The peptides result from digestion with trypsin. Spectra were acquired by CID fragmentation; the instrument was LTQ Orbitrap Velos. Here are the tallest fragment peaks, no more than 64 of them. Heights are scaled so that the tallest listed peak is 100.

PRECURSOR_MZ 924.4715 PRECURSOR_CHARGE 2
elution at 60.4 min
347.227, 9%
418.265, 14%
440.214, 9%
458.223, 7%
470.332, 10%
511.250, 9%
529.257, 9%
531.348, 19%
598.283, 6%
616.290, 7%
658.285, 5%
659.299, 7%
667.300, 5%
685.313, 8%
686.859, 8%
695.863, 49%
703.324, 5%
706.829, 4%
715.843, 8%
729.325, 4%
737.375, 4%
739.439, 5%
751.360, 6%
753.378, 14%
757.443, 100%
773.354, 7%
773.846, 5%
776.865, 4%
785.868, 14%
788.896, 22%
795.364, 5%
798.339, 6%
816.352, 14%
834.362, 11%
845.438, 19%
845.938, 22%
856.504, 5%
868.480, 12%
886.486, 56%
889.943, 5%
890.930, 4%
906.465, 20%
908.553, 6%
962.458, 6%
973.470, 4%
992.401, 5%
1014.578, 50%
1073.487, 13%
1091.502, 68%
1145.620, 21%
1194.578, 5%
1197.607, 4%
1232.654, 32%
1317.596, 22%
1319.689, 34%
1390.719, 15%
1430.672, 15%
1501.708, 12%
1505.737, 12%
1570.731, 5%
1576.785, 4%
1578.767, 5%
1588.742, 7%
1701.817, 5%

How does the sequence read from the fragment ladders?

At charge 2+, a precursor m/z of 924.4715 gives a neutral mass of 1846.928 Da.

y ions, from the C-terminus, starting at water plus a proton (19.018):
y? 347.227: +328.209 = an unresolved gap
y? 418.265: +71.038 = A
y? 531.348: +113.083 = L/I
y? 757.443: +226.095 = a gap that could be E + P
y? 886.486: +129.043 = E
y? 1014.578: +128.092 = K
y? 1145.620: +131.042 = M
y? 1232.654: +87.034 = S
y? 1319.689: +87.035 = S
y? 1390.719: +71.030 = A
y? 1505.737: +115.018 = D
y? 1576.785: +71.048 = A
Between the last y ion and the whole peptide (MH+): 271.15 = an unresolved gap

b series, read from the N-terminus, beginning at a proton (1.007):
b? 458.223: +457.216 = an unresolved gap
b? 529.257: +71.034 = A
b? 616.290: +87.033 = S
b? 703.324: +87.034 = S
b? 834.362: +131.038 = M
b? 962.458: +128.096 = K
b? 1091.502: +129.044 = E
b? 1317.596: +226.094 = a gap that could be E + P
b? 1430.672: +113.076 = L/I
b? 1501.708: +71.036 = A
b? 1588.742: +87.034 = S
b? 1701.817: +113.075 = L/I
End of the b ladder to MH+ - H2O: 128.11 = K

That gives [gap 271.15]ADASSMKE[gap 226.094]LASLK; these steps do not settle the rest. Mass does not tell L from I, so L stands for either.

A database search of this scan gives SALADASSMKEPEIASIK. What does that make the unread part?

Gap 271.15 -> SAL (271.153)
Gap 226.094 -> PE (226.095)
Peptide mass: 1846.935 Da (calculated).

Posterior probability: 0.99
Labelled peaks: 757.443 (y7), 1091.502 (b11), 886.486 (y8), 1014.578 (y9), 695.863 (y13^2+), 1319.689 (y12), 1232.654 (y11), 788.896 (y15^2+), 845.938 (y16^2+ 13C), 1317.596 (b13), 1145.620 (y10), 845.438 (y16^2+), 531.348 (y5), 1390.719 (y13), 1430.672 (b14), 753.378 (y14^2+), 785.868 (b16-H2O^2+), 418.265 (y4), 816.352 (b9-H2O), 1073.487 (b11-H2O), 1501.708 (b15), 1505.737 (y14), 868.480 (y8-H2O), 834.362 (b9), 529.257 (b6), 347.227 (y3), 511.250 (b6-H2O), 440.214 (b5-H2O), 715.843 (b14^2+), 686.859 (y13-H2O^2+), 685.313 (b8-H2O), 1588.742 (b16), 616.290 (b7), 458.223 (b5), 659.299 (b13^2+), 962.458 (b10), 751.360 (b15^2+), 598.283 (b7-H2O), 1570.731 (b16-H2O), 739.439 (y7-H2O), 1701.817 (b17), 703.324 (b8), 1576.785 (y15)